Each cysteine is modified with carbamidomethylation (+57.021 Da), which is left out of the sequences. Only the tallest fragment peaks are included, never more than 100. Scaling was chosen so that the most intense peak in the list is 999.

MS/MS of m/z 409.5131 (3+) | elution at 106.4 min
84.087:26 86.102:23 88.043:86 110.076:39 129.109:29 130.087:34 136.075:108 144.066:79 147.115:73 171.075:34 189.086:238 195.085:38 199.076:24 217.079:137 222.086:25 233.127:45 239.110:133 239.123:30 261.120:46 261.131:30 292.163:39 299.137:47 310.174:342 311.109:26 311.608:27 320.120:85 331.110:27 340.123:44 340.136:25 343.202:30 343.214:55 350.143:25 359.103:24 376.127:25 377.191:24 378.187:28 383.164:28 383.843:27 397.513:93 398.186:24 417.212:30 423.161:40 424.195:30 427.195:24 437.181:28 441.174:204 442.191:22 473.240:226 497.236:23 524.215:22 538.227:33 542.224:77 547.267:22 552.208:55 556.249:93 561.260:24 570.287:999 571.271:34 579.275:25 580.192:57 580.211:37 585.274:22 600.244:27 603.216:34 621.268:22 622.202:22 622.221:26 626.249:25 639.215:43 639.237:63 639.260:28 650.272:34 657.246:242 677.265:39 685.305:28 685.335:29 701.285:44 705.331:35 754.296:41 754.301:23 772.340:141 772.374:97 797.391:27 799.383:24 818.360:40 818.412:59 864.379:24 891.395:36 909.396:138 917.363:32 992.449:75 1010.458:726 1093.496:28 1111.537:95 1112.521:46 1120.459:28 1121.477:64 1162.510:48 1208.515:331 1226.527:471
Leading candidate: DTTHSDPYYK
P(correct): 99%
Competing matches: -
Mods: none | Chemical formula: C54H75N13O20 | Calculated monoisotopic mass: 1225.5251 Da | Mass error: -6.2 ppm | Matched intensity: 61% | Backbone bonds with an ion: 9 of 9 | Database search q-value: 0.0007 | Residues the ladder does not order: none
Marked peaks:
ion	m/z
y1	147.115
y2	310.174
y3	473.240
y4	570.287
y6	772.340
y7	909.396
y8	1010.458
y9(2+)	556.249
b2	217.079
b5	542.224
b6	657.246
b7	754.301
b8	917.363
y1-NH3	130.087
y2-H2O	292.163
y7-H2O	891.395
y8-H2O	992.449
y9-H2O	1093.496
b4-H2O	437.181
b5-H2O	524.215
b6-H2O	639.237
b6-H2O(2+)	320.120
a2	189.086
prec	1226.527
int HSD	340.123
int TTHS	427.195
int THSD	441.174
immonium Y	136.075

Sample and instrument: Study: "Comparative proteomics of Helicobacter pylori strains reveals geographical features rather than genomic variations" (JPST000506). Experimental condition: organism: Helicobacter pylori. The protein sample was treated with trypsin for digestion.